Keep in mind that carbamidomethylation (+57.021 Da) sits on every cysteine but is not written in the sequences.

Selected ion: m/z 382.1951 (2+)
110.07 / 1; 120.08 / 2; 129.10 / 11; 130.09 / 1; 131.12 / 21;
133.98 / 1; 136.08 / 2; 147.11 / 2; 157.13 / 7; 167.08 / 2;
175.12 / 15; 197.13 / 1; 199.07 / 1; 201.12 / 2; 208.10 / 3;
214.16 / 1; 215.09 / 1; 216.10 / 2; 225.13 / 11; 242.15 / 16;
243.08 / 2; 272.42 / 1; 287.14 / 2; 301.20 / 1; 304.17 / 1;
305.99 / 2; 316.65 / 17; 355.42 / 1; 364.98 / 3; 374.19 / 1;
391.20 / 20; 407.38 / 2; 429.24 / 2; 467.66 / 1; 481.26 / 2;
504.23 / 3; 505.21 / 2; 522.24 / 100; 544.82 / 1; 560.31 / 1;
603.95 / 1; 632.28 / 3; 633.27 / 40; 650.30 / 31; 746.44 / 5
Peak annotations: 175.12 y1+ +R; 304.17 y2+ +E; 391.20 y3+ +S; 522.24 y4+ +M; 650.30 y5+ +Q; 242.15 b2+ +LQ; 287.14 y2-NH3+; 504.23 y4-H2O+; 505.21 y4-NH3+; 632.28 y5-H2O+; 633.27 y5-NH3+; 316.65 y5-H2O++; 225.13 b2-NH3+; 214.16 a2+
Candidate sequences:
* LQMSER [0.99]
Mass error: +8.1 ppm; Intensity explained: 75%; Stretches of unproven order: none

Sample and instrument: Organism of origin: Homo sapiens. Protease used: trypsin. Frag. method: HCD.